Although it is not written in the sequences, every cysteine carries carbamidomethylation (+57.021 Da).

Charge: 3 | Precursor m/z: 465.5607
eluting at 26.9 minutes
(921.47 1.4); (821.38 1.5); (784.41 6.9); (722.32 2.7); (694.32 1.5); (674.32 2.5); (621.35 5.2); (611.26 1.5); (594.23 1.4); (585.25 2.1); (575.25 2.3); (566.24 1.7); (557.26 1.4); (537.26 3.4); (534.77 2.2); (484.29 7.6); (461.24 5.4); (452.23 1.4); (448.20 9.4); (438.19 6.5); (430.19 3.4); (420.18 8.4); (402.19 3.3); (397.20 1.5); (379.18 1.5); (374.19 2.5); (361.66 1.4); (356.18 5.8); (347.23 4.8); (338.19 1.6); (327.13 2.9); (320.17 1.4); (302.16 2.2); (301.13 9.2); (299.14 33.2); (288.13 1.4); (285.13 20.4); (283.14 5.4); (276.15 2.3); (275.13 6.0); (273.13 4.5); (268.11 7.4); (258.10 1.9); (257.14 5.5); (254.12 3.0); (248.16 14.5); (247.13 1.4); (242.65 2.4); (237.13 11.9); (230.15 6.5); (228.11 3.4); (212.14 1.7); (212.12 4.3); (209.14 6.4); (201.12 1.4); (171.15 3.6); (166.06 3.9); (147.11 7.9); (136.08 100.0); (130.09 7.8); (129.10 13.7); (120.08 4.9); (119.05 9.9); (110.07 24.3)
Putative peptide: YYFHYHHVTK
Posterior probability: 99%
Modified residues: none
Elemental formula: C69H87N17O15
Theoretical neutral mass: 1393.6568 Da
Error: +2.5 ppm
Bonds covered: 8 of 9
From protein: Acid-sensing ion channel 1 (ASIC1, P78348)
Position in protein: 67-76
Order not shown by the fragments: none
What each peak is: imm H (110.07) | imm F (120.08) | y1-H2O (129.10) | y1-NH3 (130.09) | imm Y (136.08) | y1 (147.11) | VT internal (201.12) | HV-CO internal (209.14) | y2-H2O (230.15) | HV internal (237.13) | y4²⁺ (242.65) | HH-CO internal (247.13) | y2 (248.16) | FH-CO internal (257.14) | HY-CO internal (273.13) | HH internal (275.13) | FH internal (285.13) | a2 (299.14) | HY internal (301.13) | b2 (327.13) | y3 (347.23) | HHV internal (374.19) | HYH internal (438.19) | YFH internal (448.20) | y7-H2O²⁺ (452.23) | y7²⁺ (461.24) | y4 (484.29) | y8²⁺ (534.77) | YHHV internal (537.26) | HYHH internal (575.25) | b4 (611.26) | y5 (621.35) | y6 (784.41) | y7 (921.47)

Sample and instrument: The sample comes from Homo sapiens. Fragmentation was done with HCD.